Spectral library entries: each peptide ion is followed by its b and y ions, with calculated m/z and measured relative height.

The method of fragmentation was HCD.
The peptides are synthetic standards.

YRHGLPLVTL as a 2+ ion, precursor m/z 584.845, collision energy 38
-----
132.102   130 = y1
233.150   430 = y2
314.172   200 = b5 2+
320.172   70 = b2
332.218   10 = y3
362.698   719 = b6 2+
419.240   180 = b7 2+
457.231   20 = b3
468.774   30 = b8 2+
514.252   120 = b4
627.336   999 = b5
724.389   50 = b6
837.473   589 = b7
936.541   150 = b8
-----

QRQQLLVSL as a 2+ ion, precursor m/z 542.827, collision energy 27
-----
132.102   160 = y1
219.134   899 = y2
271.146   30 = b4 2+
285.167   20 = b2
318.202   100 = y3
327.688   340 = b5 2+
384.230   360 = b6 2+
413.226   20 = b3
431.286   20 = y4
433.764   120 = b7 2+
477.280   100 = b8 2+
541.284   130 = b4
654.368   450 = b5
767.452   889 = b6
866.521   999 = b7
953.553   110 = b8
-----

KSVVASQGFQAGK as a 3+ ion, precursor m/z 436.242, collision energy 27
-----
147.113   60 = y1
204.134   150 = y2
216.134   20 = b2
243.158   30 = b5 2+
275.171   270 = y3
275.653   40 = y5 2+
286.674   40 = b6 2+
304.164   20 = y6 2+
315.203   80 = b3
368.193   30 = y7 2+
379.214   20 = b8 2+
403.230   150 = y4
411.709   20 = y8 2+
414.271   330 = b4
485.308   470 = b5
550.298   190 = y5
572.340   130 = b6
607.320   999 = y6
700.399   20 = b7
735.378   70 = y7
757.420   70 = b8
822.410   50 = y8
893.448   10 = y9
904.489   10 = b9
-----

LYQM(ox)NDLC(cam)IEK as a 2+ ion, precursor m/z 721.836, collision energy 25
-----
147.113   110 = y1
276.155   200 = y2
277.155   210 = b2
389.239   140 = y3
405.213   170 = b3
549.270   250 = y4
552.249   80 = b4
583.763   999 = y9 2+
662.354   140 = y5
665.294   490 = y10 2+
666.292   40 = b5
777.381   100 = y6
781.319   50 = b6
891.424   250 = y7
894.403   50 = b7
1038.459   440 = y8
1054.433   50 = b8
1166.518   300 = y9
1167.517   150 = b9
1296.560   30 = b10
1329.581   20 = y10
-----

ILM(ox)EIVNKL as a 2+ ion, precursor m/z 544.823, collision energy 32
-----
132.102   310 = y1
227.175   500 = b2
260.197   330 = y2
431.739   210 = y7 2+
473.308   480 = y4
479.276   40 = b8 2+
488.281   210 = y8 2+
503.253   410 = b4
586.392   300 = y5
616.337   130 = b5
715.435   559 = y6
862.470   999 = y7
975.554   350 = y8
-----

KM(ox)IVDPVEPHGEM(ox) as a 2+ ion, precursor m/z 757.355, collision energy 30
-----
166.053   589 = y1
276.138   220 = b2
295.096   120 = y2
352.117   100 = y3
389.222   140 = b3
488.290   140 = b4
489.176   140 = y4
581.800   50 = b10 2+
586.229   999 = y5
603.317   410 = b5
610.311   60 = b11 2+
674.832   130 = b12 2+
715.272   110 = y6
799.438   40 = b7
911.393   769 = y8
928.481   240 = b8
1026.420   290 = y9
1125.488   170 = y10
1162.593   50 = b10
1238.572   110 = y11
-----

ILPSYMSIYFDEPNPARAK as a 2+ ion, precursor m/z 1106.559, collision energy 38
-----
147.113   30 = y1
227.175   160 = b2
542.341   300 = y5
753.437   999 = y7
882.479   899 = y8
997.506   290 = y9
1144.575   410 = y10
1307.638   619 = y11
1420.722   50 = y12
1507.754   230 = y13
1638.794   50 = y14
-----

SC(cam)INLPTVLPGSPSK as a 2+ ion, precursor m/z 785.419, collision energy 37
-----
147.113   40 = y1
234.145   40 = y2
248.070   599 = b2
331.198   300 = y3
361.154   130 = b3
418.230   80 = y4
475.197   110 = b4
475.251   30 = y5
491.782   10 = y10 2+
572.304   999 = y6
588.281   110 = b5
685.388   170 = y7
784.456   30 = y8
885.504   30 = y9
982.557   320 = y10
1209.684   20 = y12
-----

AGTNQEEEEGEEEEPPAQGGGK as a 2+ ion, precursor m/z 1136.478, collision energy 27
-----
147.113   10 = y1
204.134   20 = y2
261.156   30 = y3
318.177   180 = y4
446.236   90 = y5
472.215   30 = b5
517.273   20 = y6
601.258   60 = b6
614.326   70 = y7
711.378   999 = y8
730.300   40 = b7
840.421   120 = y9
859.343   40 = b8
964.903   10 = y18 2+
969.464   40 = y10
988.385   90 = b9
1045.407   20 = b10
1098.506   100 = y11
1174.449   50 = b11
1227.549   30 = y12
1284.570   160 = y13
1303.492   40 = b12
1413.613   100 = y14
1432.535   50 = b13
1542.655   50 = y15
1561.577   210 = b14
1800.741   40 = y17
1826.720   20 = b17
1954.778   20 = b18
-----

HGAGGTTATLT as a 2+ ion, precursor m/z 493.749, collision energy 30
-----
120.066   468 = y1
195.088   109 = b2
233.150   343 = y2
266.125   62 = b3
291.635   78 = b7 2+
323.146   31 = b4
327.154   140 = b8 2+
377.678   343 = b9 2+
380.168   47 = b5
434.220   62 = b10 2+
481.215   203 = b6
582.263   375 = b7
653.300   624 = b8
754.348   999 = b9
849.431   94 = y10
867.432   172 = b10
-----